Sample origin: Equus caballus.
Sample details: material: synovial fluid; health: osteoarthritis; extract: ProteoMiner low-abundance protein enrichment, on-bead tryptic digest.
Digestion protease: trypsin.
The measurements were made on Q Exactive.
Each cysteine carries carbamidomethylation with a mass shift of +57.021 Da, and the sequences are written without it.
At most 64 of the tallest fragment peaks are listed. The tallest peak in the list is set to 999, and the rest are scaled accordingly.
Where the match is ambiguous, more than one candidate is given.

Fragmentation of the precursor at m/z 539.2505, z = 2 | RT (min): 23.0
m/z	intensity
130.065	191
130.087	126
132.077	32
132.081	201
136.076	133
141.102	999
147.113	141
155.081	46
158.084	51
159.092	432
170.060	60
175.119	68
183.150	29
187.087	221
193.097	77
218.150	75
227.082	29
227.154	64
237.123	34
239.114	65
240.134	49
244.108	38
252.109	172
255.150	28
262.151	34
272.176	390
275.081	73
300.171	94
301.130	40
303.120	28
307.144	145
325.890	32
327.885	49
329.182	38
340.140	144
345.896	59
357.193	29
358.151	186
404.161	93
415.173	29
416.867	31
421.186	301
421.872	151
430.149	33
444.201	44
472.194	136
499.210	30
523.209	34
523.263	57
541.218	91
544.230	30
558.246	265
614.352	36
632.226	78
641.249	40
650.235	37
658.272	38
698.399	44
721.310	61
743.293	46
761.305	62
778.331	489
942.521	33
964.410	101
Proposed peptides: {"LWGYHNCK": "confident, 99%"}
PTMs: only the fixed ones | Elemental formula: C49H68N14O12S | Theoretical neutral mass: 1076.4862 Da | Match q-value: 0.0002 | Protein: CD5 molecule like (CD5L, A0A9L0TP99) | Taxon: Equus caballus | Measured neutral mass: 1076.486 Da | Residues whose order the peaks leave open: none
Peaks accounted for: 778.331 -> y6, 159.092 -> imm. W, 272.176 -> a2, 421.186 -> y3, 558.246 -> y4, 358.151 -> int(GYH), 252.109 -> int(HN), 307.144 -> y2, 147.113 -> y1, 472.194 -> int(GYHN), 136.076 -> imm. Y, 130.087 -> y1-NH3, 964.410 -> y7, 300.171 -> b2, 404.161 -> y3-NH3, 541.218 -> y4-NH3, 275.081 -> int(NC), 761.305 -> y6-NH3, 721.310 -> y5, 301.130 -> int(YH), 244.108 -> int(WG), 544.230 -> int(WGYH), 357.193 -> b3, 415.173 -> int(YHN)